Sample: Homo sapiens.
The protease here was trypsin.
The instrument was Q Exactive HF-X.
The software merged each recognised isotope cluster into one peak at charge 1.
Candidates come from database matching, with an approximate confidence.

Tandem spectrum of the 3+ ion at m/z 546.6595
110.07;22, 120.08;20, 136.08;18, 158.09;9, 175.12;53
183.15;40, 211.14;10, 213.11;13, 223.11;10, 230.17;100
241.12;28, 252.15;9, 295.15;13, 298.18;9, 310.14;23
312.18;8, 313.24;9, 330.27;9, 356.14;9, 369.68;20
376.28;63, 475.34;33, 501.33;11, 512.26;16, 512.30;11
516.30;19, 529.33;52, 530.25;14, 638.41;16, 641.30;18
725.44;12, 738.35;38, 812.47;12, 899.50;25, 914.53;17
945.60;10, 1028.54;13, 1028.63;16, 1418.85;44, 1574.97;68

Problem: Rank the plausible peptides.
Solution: NGK[+229.1629]PISSSYVK[+229.1629]
Confidence in the match: high
Alternative assignments: none found

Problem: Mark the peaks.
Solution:
m/z 230.17: whole tag
m/z 376.28: y1
m/z 529.33: b3
m/z 475.34: y2
m/z 899.50: y6
m/z 136.08: Y immonium
m/z 638.41: y3
m/z 725.44: y4
m/z 812.47: y5
m/z 501.33: a3
m/z 512.30: b3-NH3
m/z 298.18: PIS internal

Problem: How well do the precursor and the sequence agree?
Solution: The mass error is +0.8 ppm, as the calculated m/z is 546.6591.

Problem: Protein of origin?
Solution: ATP-dependent 6-phosphofructokinase, liver type (PFKL, P17858), residues 270 to 280.

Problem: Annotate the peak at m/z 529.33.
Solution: m/z: 529.33 | Ion: b3 | Description: the first 3 residues (NGK), charge 1+

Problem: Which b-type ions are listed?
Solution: b3.